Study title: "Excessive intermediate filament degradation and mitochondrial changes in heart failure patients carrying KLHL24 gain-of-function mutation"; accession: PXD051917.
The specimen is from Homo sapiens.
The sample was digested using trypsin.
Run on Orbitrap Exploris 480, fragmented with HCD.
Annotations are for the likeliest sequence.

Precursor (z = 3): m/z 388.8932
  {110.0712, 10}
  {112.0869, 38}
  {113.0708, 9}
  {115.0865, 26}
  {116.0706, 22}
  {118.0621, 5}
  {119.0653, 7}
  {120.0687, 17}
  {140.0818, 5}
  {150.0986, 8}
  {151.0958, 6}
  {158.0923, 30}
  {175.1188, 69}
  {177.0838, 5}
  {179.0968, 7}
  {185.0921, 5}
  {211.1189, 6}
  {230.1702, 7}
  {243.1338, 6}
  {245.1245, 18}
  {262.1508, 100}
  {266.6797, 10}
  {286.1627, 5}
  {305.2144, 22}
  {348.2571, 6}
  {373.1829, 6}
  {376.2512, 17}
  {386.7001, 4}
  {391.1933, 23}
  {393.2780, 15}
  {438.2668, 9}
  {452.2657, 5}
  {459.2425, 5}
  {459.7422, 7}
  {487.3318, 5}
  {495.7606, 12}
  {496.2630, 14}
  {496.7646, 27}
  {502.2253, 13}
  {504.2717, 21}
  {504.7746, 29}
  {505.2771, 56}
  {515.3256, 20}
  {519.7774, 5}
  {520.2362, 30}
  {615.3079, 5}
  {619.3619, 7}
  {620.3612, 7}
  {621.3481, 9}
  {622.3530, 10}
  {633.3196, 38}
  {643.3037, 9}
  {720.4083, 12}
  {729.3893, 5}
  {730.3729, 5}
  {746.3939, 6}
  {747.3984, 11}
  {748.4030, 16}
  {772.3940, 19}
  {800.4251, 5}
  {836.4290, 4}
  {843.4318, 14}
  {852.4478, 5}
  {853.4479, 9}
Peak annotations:
175.1188 → y_1 +R
262.1508 → y_2 +S
391.1933 → y_3 +E
520.2362 → y_4 +E
633.3196 → y_5 +L
376.2512 → b_1 +[TMTpro]-A
266.6797 → b_2²⁺ +R
452.2657 → b_5²⁺ +LEE
158.0923 → y_1-NH3
245.1245 → y_2-NH3
373.1829 → y_3-H2O
502.2253 → y_4-H2O
615.3079 → y_5-H2O
772.3940 → y_6-NH3
386.7001 → y_6-NH3²⁺
515.3256 → b_2-NH3
348.2571 → a_1
243.1338 → internal-LE
112.0869 → R-NH3 immonium
305.2144 → tag ion
Possible peptides:
1) [TMTpro]-ARLEESR | 99%
Modifications: a TMTpro tag on the N-terminus
Formula: C42[13C]7H86N14[15N]2O16
Calculated mass: 1163.6583 Da
Neutral mass: 1163.658 Da